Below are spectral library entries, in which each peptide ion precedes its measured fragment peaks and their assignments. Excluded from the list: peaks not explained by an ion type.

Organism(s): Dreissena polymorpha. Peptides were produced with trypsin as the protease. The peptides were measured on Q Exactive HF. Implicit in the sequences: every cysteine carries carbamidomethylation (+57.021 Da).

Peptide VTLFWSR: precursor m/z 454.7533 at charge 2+
<pre>
72.0814 100 imm(V)
74.0607 16 imm(T)
86.0969 81 imm(L/I)
120.0810 16 imm(F)
159.0918 14 imm(W)
173.1285 49 a2
175.1185 25 y1
183.1115 23 b2-H2O
201.1235 28 b2
245.1247 6 y2-NH3
262.1497 12 y2
296.1961 15 b3-H2O
431.2022 6 y3-NH3
448.2314 34 y3
578.2699 4 y4-NH3
595.2988 56 y4
708.3798 57 y5
809.4263 19 y6
</pre>
Probability: 99%

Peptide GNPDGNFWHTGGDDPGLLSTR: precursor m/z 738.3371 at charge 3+
<pre>
155.0452 11 b2-NH3
159.0917 8 imm(W)
172.0713 16 b2
173.1287 5 int(LS-CO)
175.1187 11 y1
185.0925 9 int(PD-CO)
201.1234 4 int(LS)
213.0869 12 int(PD)
239.1133 4 int(HT)
252.0982 4 b3-NH3
268.1658 4 int(PGL)
270.1092 4 int(PDG)
319.1425 4 int(GNF)
324.1450 6 int(WH)
363.2018 10 y3
367.1252 5 b4-NH3
372.2244 10 y7 2+
384.1506 6 b4
476.2831 13 y4
589.3640 6 y5
646.3865 13 y6
654.3212 6 y13-H2O 2+
663.3240 7 y13 2+
743.4417 100 y7
858.4766 8 y8
906.9284 2 y17-NH3 2+
915.4301 5 y17 2+
972.9474 4 y18 2+
973.4478 5 y18 2+ isotope
1030.5165 4 y10
1188.5851 20 y12
1325.6364 9 y13
1511.7195 2 y14
</pre>
Probability: 99%